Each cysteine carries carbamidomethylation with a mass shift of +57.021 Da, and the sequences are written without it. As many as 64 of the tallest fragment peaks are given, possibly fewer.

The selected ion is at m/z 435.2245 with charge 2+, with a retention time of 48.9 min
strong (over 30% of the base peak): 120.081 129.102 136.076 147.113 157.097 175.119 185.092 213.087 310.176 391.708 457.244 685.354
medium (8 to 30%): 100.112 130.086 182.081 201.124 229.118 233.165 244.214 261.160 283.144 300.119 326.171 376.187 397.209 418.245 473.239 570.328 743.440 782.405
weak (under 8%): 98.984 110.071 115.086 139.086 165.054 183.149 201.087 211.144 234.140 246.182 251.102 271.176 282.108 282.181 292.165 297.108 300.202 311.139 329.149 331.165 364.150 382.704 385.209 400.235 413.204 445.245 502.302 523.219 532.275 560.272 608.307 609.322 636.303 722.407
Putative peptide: SPDIFYK - confident, 99%
Modified residues: none
Calculated monoisotopic mass: 868.4331 Da
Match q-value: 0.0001
Order not fixed by the main ion series: none
Annotation: 120.081 [Imm-F] | 129.102 [y1-H2O] | 130.086 [y1-NH3] | 136.076 [Imm-Y] | 147.113 [y1] | 157.097 [a2] | 185.092 [b2] | 201.124 [DI-CO internal] | 213.087 [PD internal] | 229.118 [DI internal] | 233.165 [IF-CO internal] | 261.160 [IF internal] | 282.108 [b3-H2O] | 283.144 [FY-CO internal] | 292.165 [y2-H2O] | 300.119 [b3] | 310.176 [y2] | 311.139 [FY internal] | 326.171 [PDI internal] | 376.187 [DIF internal] | 382.704 [y6-H2O^2] | 385.209 [a4] | 391.708 [y6^2] | 413.204 [b4] | 457.244 [y3] | 473.239 [PDIF internal] | 532.275 [a5] | 560.272 [b5] | 570.328 [y4] | 636.303 [PDIFY internal] | 685.354 [y5] | 782.405 [y6]

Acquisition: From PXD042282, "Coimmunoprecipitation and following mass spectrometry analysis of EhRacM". Sampled organism(s): Entamoeba histolytica HM-1:IMSS. Sample conditions: strain: HM-1:IMSS; material: trophozoites; genotype: empty vector (pEhEx-HA mock); treatment: DSP crosslinking; medium: BIS medium; extract: anti-HA co-immunoprecipitation eluate. Digestion enzyme: trypsin. What were the spectra measured on? Orbitrap Fusion Lumos.